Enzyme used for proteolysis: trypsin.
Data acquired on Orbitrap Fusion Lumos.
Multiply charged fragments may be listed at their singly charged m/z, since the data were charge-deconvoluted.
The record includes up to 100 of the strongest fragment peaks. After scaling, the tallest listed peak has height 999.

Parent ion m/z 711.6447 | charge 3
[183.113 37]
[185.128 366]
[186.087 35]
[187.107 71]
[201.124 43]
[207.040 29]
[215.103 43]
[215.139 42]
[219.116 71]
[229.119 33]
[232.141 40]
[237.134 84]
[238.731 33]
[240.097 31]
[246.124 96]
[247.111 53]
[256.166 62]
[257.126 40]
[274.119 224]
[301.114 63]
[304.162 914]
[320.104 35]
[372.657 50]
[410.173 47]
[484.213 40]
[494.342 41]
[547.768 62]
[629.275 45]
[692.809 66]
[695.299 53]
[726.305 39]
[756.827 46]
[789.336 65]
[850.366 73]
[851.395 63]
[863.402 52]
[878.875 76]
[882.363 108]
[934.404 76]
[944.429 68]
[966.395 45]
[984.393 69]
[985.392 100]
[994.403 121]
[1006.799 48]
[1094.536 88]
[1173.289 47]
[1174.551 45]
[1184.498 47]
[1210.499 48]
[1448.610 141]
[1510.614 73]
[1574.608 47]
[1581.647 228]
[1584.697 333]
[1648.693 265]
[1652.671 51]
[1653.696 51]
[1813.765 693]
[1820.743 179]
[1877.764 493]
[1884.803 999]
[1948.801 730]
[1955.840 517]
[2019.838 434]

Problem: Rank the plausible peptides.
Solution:
1. IAAGGDAETM[Oxidation]FSDRFEDER [firm, 99%]

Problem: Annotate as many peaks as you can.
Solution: 304.162 is y2+, 695.299 is y5+, 851.395 is y6+, 1448.610 is y11+, 789.336 is y12++, 1648.693 is y13+, 882.363 is y14++, 1820.743 is y15+, 1877.764 is y16+, 1948.801 is y17+, 2019.838 is y18+, 185.128 is b2+, 256.166 is b3+, 1584.697 is y13-CH4SO+, 850.366 is y14-CH4SO++, 1813.765 is y16-CH4SO+, 1884.803 is y17-CH4SO+, 966.395 is y17-NH3++, 1955.840 is y18-CH4SO+, 186.087 is int(AGG), 257.126 is int(AAGG), 301.114 is int(AGGD)